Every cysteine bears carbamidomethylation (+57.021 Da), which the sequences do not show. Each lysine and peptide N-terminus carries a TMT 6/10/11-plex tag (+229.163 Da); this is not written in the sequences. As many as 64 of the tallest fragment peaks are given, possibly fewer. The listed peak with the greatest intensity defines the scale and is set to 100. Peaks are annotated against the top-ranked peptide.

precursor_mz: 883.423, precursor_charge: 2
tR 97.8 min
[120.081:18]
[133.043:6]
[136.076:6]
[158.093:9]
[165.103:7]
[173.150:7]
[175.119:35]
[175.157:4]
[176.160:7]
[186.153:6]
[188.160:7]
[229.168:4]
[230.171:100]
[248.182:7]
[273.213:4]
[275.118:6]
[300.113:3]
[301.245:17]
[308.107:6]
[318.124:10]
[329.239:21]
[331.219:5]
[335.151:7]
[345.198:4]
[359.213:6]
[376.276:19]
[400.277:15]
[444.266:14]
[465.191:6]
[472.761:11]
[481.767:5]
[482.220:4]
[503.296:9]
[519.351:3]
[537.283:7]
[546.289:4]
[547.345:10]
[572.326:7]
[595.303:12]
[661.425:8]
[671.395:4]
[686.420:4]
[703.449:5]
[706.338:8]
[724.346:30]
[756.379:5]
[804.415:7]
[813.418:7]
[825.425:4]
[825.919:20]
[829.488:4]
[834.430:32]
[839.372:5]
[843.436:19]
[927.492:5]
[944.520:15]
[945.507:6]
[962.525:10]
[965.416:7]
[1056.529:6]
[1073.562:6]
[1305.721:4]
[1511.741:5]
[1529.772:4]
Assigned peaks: 120.08 = Imm-F; 133.04 = Imm-C(cam); 158.09 = y1-NH3; 175.12 = y1; 230.17 = cleaved tag; 301.25 = a1; 308.11 = int. FC; 318.12 = y2-NH3; 329.24 = b1; 335.15 = y2; 400.28 = b2; 465.19 = y3-NH3; 472.76 = b7-H3PO4^2; 482.22 = y3; 519.35 = a3; 537.28 = b8-H3PO4^2; 547.35 = b3; 595.30 = y4; 686.42 = b4-NH3; 703.45 = b4; 706.34 = y5-H2O; 724.35 = y5; 829.49 = b6-H3PO4; 834.43 = precursor-H3PO4^2; 839.37 = y6; 944.52 = b7-H3PO4; 965.42 = y8-H3PO4; 1073.56 = b8-H3PO4
Top candidate: VAFRGS[+79.9663]DEIFCR, very high, 99%
Modifications: phosphorylation on S6
Molecular formula: C71[13C]4H118N20[15N]O24PS
Theoretical neutral mass: 1764.8221 Da
Intensity explained: 62%
Protein match: Rap guanine nucleotide exchange factor-like 1 (Rapgefl1, Q68EF8)
Protein's organism: Mus musculus
Neutral mass: 1764.831 Da

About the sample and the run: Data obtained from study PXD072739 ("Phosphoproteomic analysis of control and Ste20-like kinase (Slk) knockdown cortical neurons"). The sample derives from Mus musculus. Recorded for this sample: material: cultured cortical neurons; time: 14-15 days in vitro; medium: Basal Medium Eagle with B-27, FBS, glucose, L-glutamine; extract: phosphopeptide enrichment; mixed conditions: control vector (channels 126-128C) and Slk knockdown shRNA (channels 129N-131). The proteins had been digested by trypsin. Setup: Q Exactive, HCD.